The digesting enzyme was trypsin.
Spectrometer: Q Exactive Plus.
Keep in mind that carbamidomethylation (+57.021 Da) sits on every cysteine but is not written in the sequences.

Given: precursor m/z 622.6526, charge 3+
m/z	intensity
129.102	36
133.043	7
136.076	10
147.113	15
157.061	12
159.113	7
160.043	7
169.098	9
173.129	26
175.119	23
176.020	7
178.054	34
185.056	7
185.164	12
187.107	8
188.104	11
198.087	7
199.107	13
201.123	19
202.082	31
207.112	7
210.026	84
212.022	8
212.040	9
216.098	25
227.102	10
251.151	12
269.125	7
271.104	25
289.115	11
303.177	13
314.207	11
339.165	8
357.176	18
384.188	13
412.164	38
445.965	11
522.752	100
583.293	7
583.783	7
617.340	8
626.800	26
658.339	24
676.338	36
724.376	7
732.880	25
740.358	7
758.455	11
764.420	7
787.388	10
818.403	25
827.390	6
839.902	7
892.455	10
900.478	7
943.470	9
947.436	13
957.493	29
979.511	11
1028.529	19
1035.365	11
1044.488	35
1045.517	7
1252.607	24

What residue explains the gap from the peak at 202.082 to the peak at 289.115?
For a gap of 87.033, the match is serine (S), with residue mass 87.032.

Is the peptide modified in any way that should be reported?
No, nothing to report.

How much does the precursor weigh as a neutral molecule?
The m/z less the proton mass (1.00728), all multiplied by 3, is 1864.936 Da.

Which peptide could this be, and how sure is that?
SNSILVSGESGAGKTETTK
Reliability: 99%

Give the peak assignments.
y1-18	129.102
y1	147.113
b2-17	185.056
b2	202.082
b3-18	271.104
b3	289.115
int(SIL)	314.207
b4-18	384.188
y12^2+	583.293
y13^2+	626.800
y14^2+	676.338
y15-17^2+	724.376
y15^2+	732.880
y7	764.420
y10	979.511
y13	1252.607
Another precursor seems to contribute: NTAGIEPEDVAK (2+), giving b2 216.098, y6 658.339, y7 787.388, y9 957.493, y10 1028.529